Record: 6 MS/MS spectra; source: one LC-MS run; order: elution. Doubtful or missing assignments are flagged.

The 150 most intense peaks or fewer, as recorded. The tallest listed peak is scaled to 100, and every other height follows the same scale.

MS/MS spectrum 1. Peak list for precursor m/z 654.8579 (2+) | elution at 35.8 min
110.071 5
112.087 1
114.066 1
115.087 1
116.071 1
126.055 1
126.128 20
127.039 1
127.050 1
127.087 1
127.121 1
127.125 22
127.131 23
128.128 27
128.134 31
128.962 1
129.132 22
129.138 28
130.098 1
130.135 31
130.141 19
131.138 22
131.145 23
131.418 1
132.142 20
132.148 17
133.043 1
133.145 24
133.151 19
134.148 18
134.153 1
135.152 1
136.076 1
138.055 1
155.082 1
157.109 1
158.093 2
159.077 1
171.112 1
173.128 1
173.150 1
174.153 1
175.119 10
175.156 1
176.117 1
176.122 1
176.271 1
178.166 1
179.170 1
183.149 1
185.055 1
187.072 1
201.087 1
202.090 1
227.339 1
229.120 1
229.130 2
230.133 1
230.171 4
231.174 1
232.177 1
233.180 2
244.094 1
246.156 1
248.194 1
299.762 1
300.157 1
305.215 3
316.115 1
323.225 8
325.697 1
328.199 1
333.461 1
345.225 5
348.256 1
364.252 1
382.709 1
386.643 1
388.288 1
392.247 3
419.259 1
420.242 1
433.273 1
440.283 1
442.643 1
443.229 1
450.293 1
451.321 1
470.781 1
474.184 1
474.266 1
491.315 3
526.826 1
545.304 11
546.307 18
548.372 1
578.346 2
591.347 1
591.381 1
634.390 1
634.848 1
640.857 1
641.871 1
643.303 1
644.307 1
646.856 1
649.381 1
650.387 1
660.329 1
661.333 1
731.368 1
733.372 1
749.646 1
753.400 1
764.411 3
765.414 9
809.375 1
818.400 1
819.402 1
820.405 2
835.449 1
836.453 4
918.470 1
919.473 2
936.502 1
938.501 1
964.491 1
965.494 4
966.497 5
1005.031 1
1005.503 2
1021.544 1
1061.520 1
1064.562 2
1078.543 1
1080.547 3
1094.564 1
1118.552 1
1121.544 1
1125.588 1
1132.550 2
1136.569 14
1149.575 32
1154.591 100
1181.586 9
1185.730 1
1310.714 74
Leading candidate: [TMTpro]-SVSADAEVAR (confidence 0.90)
Theoretical neutral mass: 1307.7006 Da | Species: Rattus norvegicus
Annotation: 175.119 (y1) | 246.156 (y2) | 345.225 (y3) | 474.266 (y4) | 545.304 (y5) | 660.329 (y6) | 731.368 (y7) | 818.400 (y8) | 392.247 (b1) | 491.315 (b2) | 578.346 (b3) | 649.381 (b4) | 764.411 (b5) | 835.449 (b6) | 964.491 (b7) | 157.109 (y1-H2O) | 158.093 (y1-NH3) | 229.130 (y2-NH3) | 328.199 (y3-NH3) | 643.303 (y6-NH3) | 364.252 (a1) | 936.502 (a7) | 112.087 (immonium R-NH3) | 305.215 (whole tag) | 126.128 (reporter) | 127.121 (reporter) | 127.125 (reporter) | 127.131 (reporter) | 128.128 (reporter) | 128.134 (reporter) | 129.132 (reporter) | 129.138 (reporter) | 130.135 (reporter) | 130.141 (reporter) | 131.138 (reporter) | 131.145 (reporter) | 132.142 (reporter) | 132.148 (reporter) | 133.145 (reporter) | 133.151 (reporter) | 134.148 (reporter) | 134.153 (reporter) | 135.152 (reporter) | 176.122 (y1 iso1) | 230.133 (y2-NH3 iso1)

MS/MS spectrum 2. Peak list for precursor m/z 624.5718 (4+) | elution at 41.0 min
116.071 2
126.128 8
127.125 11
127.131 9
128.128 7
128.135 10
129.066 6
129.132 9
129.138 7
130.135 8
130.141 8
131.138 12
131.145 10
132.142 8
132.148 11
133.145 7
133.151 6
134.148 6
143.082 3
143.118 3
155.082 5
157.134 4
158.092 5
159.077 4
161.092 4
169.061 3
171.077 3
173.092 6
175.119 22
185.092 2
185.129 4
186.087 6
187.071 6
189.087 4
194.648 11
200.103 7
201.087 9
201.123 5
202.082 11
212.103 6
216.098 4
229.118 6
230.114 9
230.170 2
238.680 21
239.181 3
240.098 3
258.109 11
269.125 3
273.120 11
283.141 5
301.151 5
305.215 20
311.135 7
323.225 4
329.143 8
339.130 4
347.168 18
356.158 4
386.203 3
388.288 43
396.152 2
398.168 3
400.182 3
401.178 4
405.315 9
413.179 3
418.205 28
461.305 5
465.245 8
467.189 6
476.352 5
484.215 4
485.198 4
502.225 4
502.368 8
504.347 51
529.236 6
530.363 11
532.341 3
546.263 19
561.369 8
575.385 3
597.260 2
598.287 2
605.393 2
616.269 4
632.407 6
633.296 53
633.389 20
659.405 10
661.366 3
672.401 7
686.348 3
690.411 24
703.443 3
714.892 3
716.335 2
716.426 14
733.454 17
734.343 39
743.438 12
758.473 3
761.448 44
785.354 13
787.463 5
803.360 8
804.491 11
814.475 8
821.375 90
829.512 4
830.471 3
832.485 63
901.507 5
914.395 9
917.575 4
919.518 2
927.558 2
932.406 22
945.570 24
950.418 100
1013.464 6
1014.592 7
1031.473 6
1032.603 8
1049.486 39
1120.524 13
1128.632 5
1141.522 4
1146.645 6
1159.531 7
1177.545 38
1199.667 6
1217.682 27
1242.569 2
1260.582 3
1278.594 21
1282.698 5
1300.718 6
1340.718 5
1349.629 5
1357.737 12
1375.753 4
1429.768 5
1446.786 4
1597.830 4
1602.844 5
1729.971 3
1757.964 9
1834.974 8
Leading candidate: K[TMTpro]AEGAALSNATGAVESTSQAGDR (confidence 0.99)
Theoretical neutral mass: 2494.2584 Da | Species: Rattus norvegicus
Annotation: 175.119 (y1) | 347.168 (y3) | 418.205 (y4) | 546.263 (y5) | 633.296 (y6) | 734.343 (y7) | 821.375 (y8) | 950.418 (y9) | 1049.486 (y10) | 1120.524 (y11) | 1177.545 (y12) | 1278.594 (y13) | 1349.629 (y14) | 504.347 (b2) | 633.389 (b3) | 690.411 (b4) | 761.448 (b5) | 832.485 (b6) | 945.570 (b7) | 1032.603 (b8) | 1146.645 (b9) | 1217.682 (b10) | 1375.753 (b12) | 1446.786 (b13) | 158.092 (y1-NH3) | 273.120 (y2-NH3) | 401.178 (y4-NH3) | 529.236 (y5-NH3) | 616.269 (y6-NH3) | 716.335 (y7-H2O) | 803.360 (y8-H2O) | 932.406 (y9-H2O) | 1031.473 (y10-H2O) | 1159.531 (y12-H2O) | 1260.582 (y13-H2O) | 672.401 (b4-H2O) | 743.438 (b5-H2O) | 814.475 (b6-H2O) | 927.558 (b7-H2O) | 1014.592 (b8-H2O) | 1128.632 (b9-H2O) | 1199.667 (b10-H2O) | 1300.718 (b11-H2O) | 1357.737 (b12-H2O) | 1429.768 (b13-NH3) | 714.892 (b13-H2O^2+) | 405.315 (a1) | 476.352 (a2) | 605.393 (a3) | 733.454 (a5) | 804.491 (a6) | 917.575 (a7) | 129.066 (GA internal) | 143.082 (AA internal) | 155.082 (AT-H2O internal) | 157.134 (AL-CO internal) | 159.077 (TG internal) | 161.092 (ST-CO internal) | 169.061 (EG-H2O internal) | 171.077 (ST-H2O internal) | 173.092 (AT internal) | 185.129 (AL internal) | 186.087 (NA internal) | 187.071 (EG internal) | 189.087 (ST internal) | 200.103 (QA internal) | 201.087 (AE internal) | 201.123 (LS internal) | 202.082 (SN internal) | 212.103 (ATG-H2O internal) | 216.098 (SQ internal) | 229.118 (VE internal) | 230.114 (ATG internal) | 240.098 (AEG-H2O internal) | 258.109 (AEG internal) | 301.151 (ATGA internal) | 329.143 (AEGA internal) | 386.203 (ALSN internal) | 305.215 (whole tag) | 126.128 (reporter) | 127.125 (reporter) | 127.131 (reporter) | 128.128 (reporter) | 128.135 (reporter) | 129.132 (reporter) | 129.138 (reporter) | 130.135 (reporter) | 130.141 (reporter) | 131.138 (reporter) | 131.145 (reporter) | 132.142 (reporter) | 132.148 (reporter) | 133.145 (reporter) | 133.151 (reporter) | 134.148 (reporter)

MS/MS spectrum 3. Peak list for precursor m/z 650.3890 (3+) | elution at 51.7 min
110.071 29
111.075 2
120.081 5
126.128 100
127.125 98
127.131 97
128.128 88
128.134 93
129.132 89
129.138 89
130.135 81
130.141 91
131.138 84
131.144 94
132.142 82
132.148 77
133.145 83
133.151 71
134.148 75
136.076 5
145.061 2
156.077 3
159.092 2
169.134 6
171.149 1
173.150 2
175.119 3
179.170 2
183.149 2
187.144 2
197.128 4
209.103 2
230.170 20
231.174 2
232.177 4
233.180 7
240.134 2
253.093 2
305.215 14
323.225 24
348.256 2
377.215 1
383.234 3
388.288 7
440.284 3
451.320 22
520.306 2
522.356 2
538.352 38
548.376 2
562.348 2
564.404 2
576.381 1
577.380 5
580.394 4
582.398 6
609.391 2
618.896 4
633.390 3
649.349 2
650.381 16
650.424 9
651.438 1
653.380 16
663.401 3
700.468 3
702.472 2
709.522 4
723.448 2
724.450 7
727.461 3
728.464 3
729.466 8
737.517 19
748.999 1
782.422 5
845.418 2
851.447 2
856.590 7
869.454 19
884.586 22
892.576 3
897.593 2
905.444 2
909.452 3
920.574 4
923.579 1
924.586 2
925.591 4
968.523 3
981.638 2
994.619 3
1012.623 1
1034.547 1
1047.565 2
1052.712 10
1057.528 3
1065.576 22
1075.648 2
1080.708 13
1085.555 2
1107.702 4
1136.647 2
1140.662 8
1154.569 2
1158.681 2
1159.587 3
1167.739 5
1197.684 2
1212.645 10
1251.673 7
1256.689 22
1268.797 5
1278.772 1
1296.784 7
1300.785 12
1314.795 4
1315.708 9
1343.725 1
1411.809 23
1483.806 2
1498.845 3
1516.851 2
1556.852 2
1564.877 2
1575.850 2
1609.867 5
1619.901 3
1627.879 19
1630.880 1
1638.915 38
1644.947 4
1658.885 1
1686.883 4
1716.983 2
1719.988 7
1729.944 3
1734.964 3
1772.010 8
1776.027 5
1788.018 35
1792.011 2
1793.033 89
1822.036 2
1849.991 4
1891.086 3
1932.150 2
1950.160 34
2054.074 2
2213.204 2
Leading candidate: [TMTpro]-K[TMTpro]FPVSEN[Deamidated]SK[TMTpro] (confidence 0.99)
Theoretical neutral mass: 1948.1451 Da | Species: Rattus norvegicus
Annotation: 451.320 (y1) | 538.352 (y2) | 653.380 (y3) | 782.422 (y4) | 869.454 (y5) | 968.523 (y6) | 1065.576 (y7) | 1212.645 (y8) | 737.517 (b1) | 884.586 (b2) | 981.638 (b3) | 1080.708 (b4) | 1167.739 (b5) | 1296.784 (b6) | 1411.809 (b7) | 1498.845 (b8) | 851.447 (y5-H2O) | 1047.565 (y7-H2O) | 1278.772 (b6-H2O) | 709.522 (a1) | 856.590 (a2) | 1052.712 (a4) | 120.081 (immonium F) | 305.215 (whole tag) | 126.128 (reporter) | 127.125 (reporter) | 127.131 (reporter) | 128.128 (reporter) | 128.134 (reporter) | 129.132 (reporter) | 129.138 (reporter) | 130.135 (reporter) | 130.141 (reporter) | 131.138 (reporter) | 131.144 (reporter) | 132.142 (reporter) | 132.148 (reporter) | 133.145 (reporter) | 133.151 (reporter) | 134.148 (reporter)

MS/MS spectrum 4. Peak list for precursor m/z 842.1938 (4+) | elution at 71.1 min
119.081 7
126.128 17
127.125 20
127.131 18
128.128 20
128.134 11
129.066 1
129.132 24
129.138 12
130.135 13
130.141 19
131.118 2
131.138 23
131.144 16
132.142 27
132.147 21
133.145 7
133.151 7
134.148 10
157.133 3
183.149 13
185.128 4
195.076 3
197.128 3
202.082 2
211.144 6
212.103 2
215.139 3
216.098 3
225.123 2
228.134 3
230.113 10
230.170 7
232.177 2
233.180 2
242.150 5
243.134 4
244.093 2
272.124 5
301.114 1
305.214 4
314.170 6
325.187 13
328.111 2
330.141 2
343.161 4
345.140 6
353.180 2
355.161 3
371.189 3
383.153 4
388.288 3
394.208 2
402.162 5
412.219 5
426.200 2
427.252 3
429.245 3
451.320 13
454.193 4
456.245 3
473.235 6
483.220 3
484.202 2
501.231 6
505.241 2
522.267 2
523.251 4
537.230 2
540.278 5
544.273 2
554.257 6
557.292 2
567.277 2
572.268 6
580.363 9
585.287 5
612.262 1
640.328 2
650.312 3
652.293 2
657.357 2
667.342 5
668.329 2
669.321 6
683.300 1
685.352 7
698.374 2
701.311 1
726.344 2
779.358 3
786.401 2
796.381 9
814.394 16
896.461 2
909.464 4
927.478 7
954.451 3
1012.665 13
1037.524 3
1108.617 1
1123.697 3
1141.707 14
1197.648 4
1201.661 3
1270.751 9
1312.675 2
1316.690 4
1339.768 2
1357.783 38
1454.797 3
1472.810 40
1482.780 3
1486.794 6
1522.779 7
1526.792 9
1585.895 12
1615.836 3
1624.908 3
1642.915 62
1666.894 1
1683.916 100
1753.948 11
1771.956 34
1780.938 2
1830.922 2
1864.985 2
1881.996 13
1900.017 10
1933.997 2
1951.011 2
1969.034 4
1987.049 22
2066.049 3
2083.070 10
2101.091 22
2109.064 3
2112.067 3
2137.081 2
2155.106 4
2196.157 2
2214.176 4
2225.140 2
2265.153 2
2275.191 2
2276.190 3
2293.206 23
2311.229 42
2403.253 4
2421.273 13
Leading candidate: TQDGVALEIQPLNSQEGLDSEEK[TMTpro]EK[TMTpro] (confidence 0.99)
Theoretical neutral mass: 3364.7495 Da
Annotation: 451.320 (y1) | 580.363 (y2) | 1012.665 (y3) | 1141.707 (y4) | 1270.751 (y5) | 1357.783 (y6) | 1472.810 (y7) | 1585.895 (y8) | 1642.915 (y9) | 1771.956 (y10) | 1900.017 (y11) | 1987.049 (y12) | 2101.091 (y13) | 2214.176 (y14) | 2311.229 (y15) | 230.113 (b2) | 345.140 (b3) | 402.162 (b4) | 501.231 (b5) | 572.268 (b6) | 685.352 (b7) | 814.394 (b8) | 927.478 (b9) | 1123.697 (y4-H2O) | 1339.768 (y6-H2O) | 1454.797 (y7-H2O) | 1624.908 (y9-H2O) | 1753.948 (y10-H2O) | 1881.996 (y11-H2O) | 1969.034 (y12-H2O) | 2083.070 (y13-H2O) | 2196.157 (y14-H2O) | 2293.206 (y15-H2O) | 2421.273 (y16-H2O) | 212.103 (b2-H2O) | 328.111 (b3-NH3) | 483.220 (b5-H2O) | 484.202 (b5-NH3) | 554.257 (b6-H2O) | 667.342 (b7-H2O) | 668.329 (b7-NH3) | 796.381 (b8-H2O) | 909.464 (b9-H2O) | 1037.524 (b10-H2O) | 473.235 (a5) | 544.273 (a6) | 657.357 (a7) | 786.401 (a8) | 157.133 (AL-CO internal) | 183.149 (PL-CO internal) | 185.128 (AL internal) | 202.082 (NS internal) | 211.144 (PL internal) | 215.139 (LE-CO internal) | 216.098 (SQ internal) | 225.123 (LE-H2O internal) | 228.134 (LN internal) | 242.150 (IQ internal) | 243.134 (LE internal) | 244.093 (QD internal) | 272.124 (DGV internal) | 301.114 (QDG internal) | 314.170 (ALE internal) | 325.187 (PLN internal) | 330.141 (NSQ internal) | 343.161 (DGVA internal) | 412.219 (PLNS internal) | 427.252 (ALEI internal) | 540.278 (PLNSQ internal) | 669.321 (PLNSQE internal) | 305.214 (whole tag) | 126.128 (reporter) | 127.125 (reporter) | 127.131 (reporter) | 128.128 (reporter) | 128.134 (reporter) | 129.132 (reporter) | 129.138 (reporter) | 130.135 (reporter) | 130.141 (reporter) | 131.138 (reporter) | 131.144 (reporter) | 132.142 (reporter) | 132.147 (reporter) | 133.145 (reporter) | 133.151 (reporter) | 134.148 (reporter)

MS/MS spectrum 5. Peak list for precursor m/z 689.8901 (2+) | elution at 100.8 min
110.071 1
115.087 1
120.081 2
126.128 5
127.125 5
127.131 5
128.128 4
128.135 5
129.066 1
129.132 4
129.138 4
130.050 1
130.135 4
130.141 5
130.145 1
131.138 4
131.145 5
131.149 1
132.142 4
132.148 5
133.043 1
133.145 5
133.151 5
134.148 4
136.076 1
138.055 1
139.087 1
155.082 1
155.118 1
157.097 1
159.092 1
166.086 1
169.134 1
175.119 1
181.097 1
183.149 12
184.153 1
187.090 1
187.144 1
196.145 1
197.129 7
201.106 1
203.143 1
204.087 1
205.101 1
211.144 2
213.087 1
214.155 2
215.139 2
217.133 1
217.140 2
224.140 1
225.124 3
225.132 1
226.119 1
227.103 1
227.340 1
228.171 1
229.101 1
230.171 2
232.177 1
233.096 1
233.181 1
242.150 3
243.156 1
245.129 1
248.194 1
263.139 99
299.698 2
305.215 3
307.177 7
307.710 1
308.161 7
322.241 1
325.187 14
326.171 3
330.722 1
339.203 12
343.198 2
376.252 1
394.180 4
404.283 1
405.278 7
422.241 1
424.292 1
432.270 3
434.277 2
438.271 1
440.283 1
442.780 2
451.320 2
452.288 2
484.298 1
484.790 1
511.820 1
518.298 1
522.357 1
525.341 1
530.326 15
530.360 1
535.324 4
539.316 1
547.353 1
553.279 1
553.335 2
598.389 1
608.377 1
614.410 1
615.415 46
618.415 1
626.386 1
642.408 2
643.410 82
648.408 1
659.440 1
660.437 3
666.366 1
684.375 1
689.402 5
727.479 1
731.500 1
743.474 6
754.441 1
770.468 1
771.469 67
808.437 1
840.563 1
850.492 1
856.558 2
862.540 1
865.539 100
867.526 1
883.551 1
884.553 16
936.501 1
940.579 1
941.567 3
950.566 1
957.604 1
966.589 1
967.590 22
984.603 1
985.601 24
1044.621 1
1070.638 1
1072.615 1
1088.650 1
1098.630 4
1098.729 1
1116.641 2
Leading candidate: [TMTpro]-QPIQITMPF (confidence 0.99)
Theoretical neutral mass: 1377.7651 Da | Species: Rattus norvegicus
Annotation: 166.086 (y1) | 263.139 (y2) | 394.180 (y3) | 530.326 (b2) | 643.410 (b3) | 771.469 (b4) | 884.553 (b5) | 985.601 (b6) | 1116.641 (b7) | 245.129 (y2-H2O) | 626.386 (b3-NH3) | 754.441 (b4-NH3) | 867.526 (b5-NH3) | 967.590 (b6-H2O) | 1098.630 (b7-H2O) | 405.278 (a1) | 615.415 (a3) | 743.474 (a4) | 856.558 (a5) | 957.604 (a6) | 1088.650 (a7) | 183.149 (PI-CO internal) | 187.144 (IT-CO internal) | 197.129 (IT-H2O internal) | 201.106 (MP-CO internal) | 205.101 (TM-CO internal) | 211.144 (PI internal) | 214.155 (IQ-CO internal) | 215.139 (IT internal) | 229.101 (MP internal) | 233.096 (TM internal) | 242.150 (IQ internal) | 325.187 (QIT-H2O internal) | 339.203 (PIQ internal) | 343.198 (QIT internal) | 452.288 (PIQI internal) | 553.335 (PIQIT internal) | 684.375 (PIQITM internal) | 120.081 (immonium F) | 305.215 (whole tag) | 126.128 (reporter) | 127.125 (reporter) | 127.131 (reporter) | 128.128 (reporter) | 128.135 (reporter) | 129.132 (reporter) | 129.138 (reporter) | 130.135 (reporter) | 130.141 (reporter) | 130.145 (reporter) | 131.138 (reporter) | 131.145 (reporter) | 131.149 (reporter) | 132.142 (reporter) | 132.148 (reporter) | 133.145 (reporter) | 133.151 (reporter) | 134.148 (reporter) | 184.153 (PI-CO internal iso1) | 243.156 (IQ internal iso1)

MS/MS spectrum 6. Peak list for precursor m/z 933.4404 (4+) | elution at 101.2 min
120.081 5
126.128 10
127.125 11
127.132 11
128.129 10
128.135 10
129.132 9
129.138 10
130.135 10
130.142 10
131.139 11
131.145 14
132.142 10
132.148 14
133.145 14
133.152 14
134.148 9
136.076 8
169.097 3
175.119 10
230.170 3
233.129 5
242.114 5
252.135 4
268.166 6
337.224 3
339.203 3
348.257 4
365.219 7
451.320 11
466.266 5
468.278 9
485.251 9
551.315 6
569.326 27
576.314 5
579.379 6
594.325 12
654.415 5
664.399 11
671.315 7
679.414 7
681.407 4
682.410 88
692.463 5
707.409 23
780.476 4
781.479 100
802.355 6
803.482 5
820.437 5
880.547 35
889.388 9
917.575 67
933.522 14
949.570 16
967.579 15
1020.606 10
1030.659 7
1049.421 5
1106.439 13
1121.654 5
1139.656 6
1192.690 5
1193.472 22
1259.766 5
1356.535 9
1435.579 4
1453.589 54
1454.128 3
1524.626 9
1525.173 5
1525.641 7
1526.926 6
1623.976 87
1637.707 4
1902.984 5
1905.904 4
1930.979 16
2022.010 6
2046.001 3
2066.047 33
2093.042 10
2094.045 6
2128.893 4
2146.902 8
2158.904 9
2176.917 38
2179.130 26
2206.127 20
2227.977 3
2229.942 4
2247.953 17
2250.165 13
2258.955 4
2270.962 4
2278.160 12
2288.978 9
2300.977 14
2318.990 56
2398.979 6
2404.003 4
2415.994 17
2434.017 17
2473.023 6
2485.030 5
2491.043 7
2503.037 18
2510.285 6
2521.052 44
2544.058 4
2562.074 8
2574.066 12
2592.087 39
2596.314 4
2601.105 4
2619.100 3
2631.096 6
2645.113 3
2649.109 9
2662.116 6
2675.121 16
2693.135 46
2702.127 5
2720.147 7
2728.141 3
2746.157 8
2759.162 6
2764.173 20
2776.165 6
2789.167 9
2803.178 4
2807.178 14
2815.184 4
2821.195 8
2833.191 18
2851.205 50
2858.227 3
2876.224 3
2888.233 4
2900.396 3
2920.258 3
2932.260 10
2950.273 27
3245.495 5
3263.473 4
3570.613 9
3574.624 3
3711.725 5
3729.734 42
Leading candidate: unassigned

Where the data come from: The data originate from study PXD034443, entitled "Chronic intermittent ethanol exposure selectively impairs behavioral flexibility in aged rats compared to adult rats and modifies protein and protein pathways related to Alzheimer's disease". The origin of the sample is Rattus norvegicus. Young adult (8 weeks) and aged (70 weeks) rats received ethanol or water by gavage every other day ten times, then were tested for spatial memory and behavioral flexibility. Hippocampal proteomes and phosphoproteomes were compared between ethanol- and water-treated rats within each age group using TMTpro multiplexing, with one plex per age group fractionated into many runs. Experimental condition: material: hippocampus; time: young adult (8 weeks old at start); tmt mix: ethanol gavage and water gavage rats; fraction: 11. Protease for the digest: trypsin. Acquired on Q Exactive HF.